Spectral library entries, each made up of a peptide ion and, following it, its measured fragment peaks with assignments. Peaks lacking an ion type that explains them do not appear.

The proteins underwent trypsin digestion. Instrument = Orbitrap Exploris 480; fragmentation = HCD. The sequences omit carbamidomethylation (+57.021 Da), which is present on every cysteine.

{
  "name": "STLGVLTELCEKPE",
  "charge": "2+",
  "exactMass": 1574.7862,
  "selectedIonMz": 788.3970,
  "peakList": [[189.087,25,"b2"],[245.113,100,"y2"],[270.180,23,"int. LGV"],[284.160,34,"b3-H2O"],[341.181,23,"b4-H2O"],[359.192,51,"b4"],[418.174,20,"int. CEK"],[430.266,26,"a5"],[440.249,24,"b5-H2O"],[458.261,27,"b5"],[484.243,33,"y4-H2O"],[600.297,15,"y10-H2O++"],[662.280,26,"y5"],[904.406,26,"y7"],[1005.454,73,"y8"],[1118.540,88,"y9"],[1274.631,37,"y11"]]
}
Confidence: 99%

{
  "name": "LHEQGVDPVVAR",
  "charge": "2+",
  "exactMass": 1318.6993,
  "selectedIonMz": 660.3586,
  "peakList": [[102.055,2,"immonium E"],[110.071,17,"immonium H"],[175.119,11,"y1"],[223.155,21,"a2"],[246.156,5,"y2"],[251.150,99,"b2"],[267.109,10,"int. HE"],[362.183,3,"b3-H2O"],[380.193,38,"b3"],[395.167,3,"int. HEQ"],[508.253,10,"b4"],[541.346,90,"y5"],[565.272,3,"b5"],[594.809,3,"y11-H2O++"],[595.304,5,"y11-NH3++"],[603.814,63,"y11++"],[651.349,14,"parent-H2O++"],[651.845,16,"parent-NH3++"],[656.373,12,"y6"],[664.344,6,"b6"],[755.441,5,"y7"],[779.369,16,"b7"],[812.463,35,"y8"],[922.511,3,"y9-H2O"],[923.499,9,"y9-NH3"],[940.520,39,"y9"],[975.488,2,"b9"],[1051.547,8,"y10-H2O"],[1069.564,100,"y10"]]
}
Confidence: 99%

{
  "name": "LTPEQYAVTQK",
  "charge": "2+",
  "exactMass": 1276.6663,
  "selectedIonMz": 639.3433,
  "peakList": [[101.071,6,"immonium Q"],[129.102,18,"y1-H2O"],[130.086,6,"y1-NH3"],[136.076,5,"immonium Y"],[147.113,14,"y1"],[187.144,24,"a2"],[215.140,17,"b2"],[258.146,4,"y2-NH3"],[355.161,13,"int. PEQ"],[376.219,13,"y3"],[475.290,6,"y4"],[523.270,6,"y9-H2O++"],[523.761,11,"y9-NH3++"],[532.274,100,"y9++"],[546.329,8,"y5"],[582.799,8,"y10++"],[589.259,7,"int. PEQYA"],[630.330,7,"parent-H2O++"],[688.328,8,"int. PEQYAV"],[709.388,16,"y6"],[820.417,8,"y7-NH3"],[966.489,17,"y8"],[1063.538,55,"y9"]]
}
Confidence: 99%

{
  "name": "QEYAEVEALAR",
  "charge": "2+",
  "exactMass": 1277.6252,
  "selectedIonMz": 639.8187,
  "peakList": [[102.055,10,"immonium E"],[136.076,100,"immonium Y"],[175.119,25,"y1"],[230.114,12,"a2"],[240.098,14,"b2-H2O"],[258.108,16,"b2"],[404.144,16,"b3-NH3"],[430.278,11,"y4"],[559.319,20,"y5"],[630.815,60,"parent-H2O++"],[787.432,30,"y7"],[858.465,33,"y8"],[1021.531,42,"y9"]]
}
Confidence: 99%